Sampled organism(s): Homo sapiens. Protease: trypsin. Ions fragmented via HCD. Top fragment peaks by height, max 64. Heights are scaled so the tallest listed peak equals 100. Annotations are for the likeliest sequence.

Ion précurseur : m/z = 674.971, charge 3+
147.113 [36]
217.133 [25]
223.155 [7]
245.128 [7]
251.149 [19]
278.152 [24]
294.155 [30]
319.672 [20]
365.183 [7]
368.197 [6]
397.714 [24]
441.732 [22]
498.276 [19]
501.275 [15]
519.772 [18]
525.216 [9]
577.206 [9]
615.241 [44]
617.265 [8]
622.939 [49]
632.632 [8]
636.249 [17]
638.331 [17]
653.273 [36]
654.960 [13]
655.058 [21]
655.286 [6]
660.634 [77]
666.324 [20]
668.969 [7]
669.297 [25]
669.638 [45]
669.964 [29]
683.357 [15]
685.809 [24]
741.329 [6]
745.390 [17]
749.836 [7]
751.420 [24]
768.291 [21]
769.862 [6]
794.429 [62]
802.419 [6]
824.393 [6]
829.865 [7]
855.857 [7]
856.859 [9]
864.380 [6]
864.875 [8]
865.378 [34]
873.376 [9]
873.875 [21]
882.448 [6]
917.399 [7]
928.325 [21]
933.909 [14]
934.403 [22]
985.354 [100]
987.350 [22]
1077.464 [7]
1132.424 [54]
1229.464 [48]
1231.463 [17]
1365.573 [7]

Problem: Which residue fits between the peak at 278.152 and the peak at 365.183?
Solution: The gap comes to 87.031. The residue that fits is serine (S), residue mass 87.032.

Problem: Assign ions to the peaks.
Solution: y1 +K = 147.113, y2 +M = 278.152, y3 +S = 365.183, y4 +C[Carbamidomethyl] = 525.216, y5 +Q = 653.273, y6 +D = 768.291, y7 +C[Carbamidomethyl] = 928.325, y8 +G = 985.354, y9 +F = 1132.424, y10 +P = 1229.464, y10^2 = 615.241, y14^2 = 865.378, y15^2 +H = 933.909, y15^3 = 622.939, b2 +[Carbamyl]-IH = 294.155, b5 +SRE = 666.324, b6 +K = 794.429, b6^2 = 397.714, b8^2 +PF = 519.772, b11^2 +GC[Carbamidomethyl]D = 685.809, b12^2 +Q = 749.836, b13^2 +C[Carbamidomethyl] = 829.865, b14^2 +S = 873.376, y5-NH3 = 636.249, y14-NH3^2 = 856.859, b12-NH3^2 = 741.329, b14-H2O^2 = 864.380, b14-NH3^2 = 864.875, a5 = 638.331, prec-H2O^3 = 668.969, prec-NH3^3 = 669.297, internal-PF-CO = 217.133, internal-PF = 245.128, internal-SREK = 501.275, internal-PFGC[Carbamidomethyl]D = 577.206, y15^2 M+1 = 934.403

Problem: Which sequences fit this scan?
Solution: [Carbamyl]-IHSREKPFGC[Carbamidomethyl]DQC[Carbamidomethyl]SMK
How sure: 99%
Runners-up: n/a